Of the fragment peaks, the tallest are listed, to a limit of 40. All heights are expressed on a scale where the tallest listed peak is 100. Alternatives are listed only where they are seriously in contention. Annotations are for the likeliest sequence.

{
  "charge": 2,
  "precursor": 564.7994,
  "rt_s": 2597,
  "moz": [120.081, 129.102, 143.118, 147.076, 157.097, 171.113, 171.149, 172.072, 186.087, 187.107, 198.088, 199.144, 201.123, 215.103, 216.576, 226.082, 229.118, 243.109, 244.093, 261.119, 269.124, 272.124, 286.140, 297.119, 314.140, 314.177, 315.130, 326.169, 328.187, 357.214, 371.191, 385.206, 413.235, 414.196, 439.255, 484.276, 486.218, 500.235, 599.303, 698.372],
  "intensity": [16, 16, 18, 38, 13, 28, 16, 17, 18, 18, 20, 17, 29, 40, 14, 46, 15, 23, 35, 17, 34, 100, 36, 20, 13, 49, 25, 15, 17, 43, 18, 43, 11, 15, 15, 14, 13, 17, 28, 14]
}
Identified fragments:
129.102,a2
147.076,y2
157.097,b2
243.109,y3-H2O
244.093,y3-NH3
261.119,y3
272.124,b3
286.140,GDI internal
315.130,y4-NH3
328.187,DIV internal
357.214,a4
385.206,b4
414.196,y5-NH3
484.276,b5
599.303,b6
698.372,b7
Ranking:
  VGDIVDVVANGA | 0.99
Modified residues: none | Matched intensity: 48% | Backbone bonds with an ion: 8 of 11 | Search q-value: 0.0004 | Source protein: 60S ribosomal protein L21-A (AA0117_g11844, A0A177E366) | Position in protein: 36-47 | Neutral mass: 1127.584 Da | Cleavage: one end was not made by the enzyme

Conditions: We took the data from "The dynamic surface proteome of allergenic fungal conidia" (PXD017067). Sample details: organism: Alternaria alternata; material: resting conidia. Proteins were cut into peptides with trypsin. What were the spectra measured on? Q Exactive.